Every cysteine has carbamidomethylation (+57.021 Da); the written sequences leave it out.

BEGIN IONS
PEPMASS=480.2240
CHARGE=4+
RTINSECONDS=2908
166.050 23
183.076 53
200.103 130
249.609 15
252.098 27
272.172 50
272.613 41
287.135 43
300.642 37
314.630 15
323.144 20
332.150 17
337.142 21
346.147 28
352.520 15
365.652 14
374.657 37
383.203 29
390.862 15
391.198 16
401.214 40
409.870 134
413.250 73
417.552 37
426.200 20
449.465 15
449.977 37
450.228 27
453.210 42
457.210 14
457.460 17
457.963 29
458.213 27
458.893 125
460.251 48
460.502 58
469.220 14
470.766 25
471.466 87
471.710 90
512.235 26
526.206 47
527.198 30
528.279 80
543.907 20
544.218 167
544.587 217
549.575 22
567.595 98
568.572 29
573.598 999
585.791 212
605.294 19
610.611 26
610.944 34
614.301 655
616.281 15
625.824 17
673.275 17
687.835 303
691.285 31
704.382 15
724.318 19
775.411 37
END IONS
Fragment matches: 183.076 is b(2)-NH3 | 200.103 is b(2) | 272.172 is y(2) | 287.135 is b(3) | 352.520 is y(9)+++ | 383.203 is y(3)-H2O | 390.862 is y(10)+++ | 391.198 is y(10)+++ M+1 | 401.214 is y(3) | 409.870 is y(11)+++ | 413.250 is y(7)++ | 458.893 is y(12)+++ | 470.766 is y(8)++ | 512.235 is y(13)+++ | 526.206 is b(5)-H2O | 528.279 is y(9)++ | 544.218 is b(5) | 544.587 is y(14)+++ | 549.575 is b(15)+++ | 573.598 is y(15)+++ | 585.791 is y(10)++ | 605.294 is y(11)-H2O++ | 614.301 is y(11)++ | 616.281 is y(16)+++ | 673.275 is b(6)-H2O | 687.835 is y(12)++ | 691.285 is b(6)
Hits:
1. AQSPCFGDDDPAKKEPR: 99%
Mods: only the fixed ones
Elemental formula: C80H124N24O29S
Calculated mass: 1916.8687 Da
Mass error: -0.9 ppm
Cleavages seen: 12 of 16
From protein: Secernin-1 (Scrn1, Q9CZC8)
Protein positions: 320-336
Precursor neutral mass: 1916.867 Da
Order not fixed by the main ion series: P11-K14, P16-R17

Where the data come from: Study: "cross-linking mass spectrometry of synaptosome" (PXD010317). The sample was obtained from Mus musculus. Recorded for this sample: run type: fraction series; strain: C57BL/6; material: hippocampus; extract: synaptosome fraction; treatment: DSSO cross-linking; fraction: SCX fraction 18. Protease: trypsin. MS instrument: LTQ Orbitrap Elite | fragmentation: CID.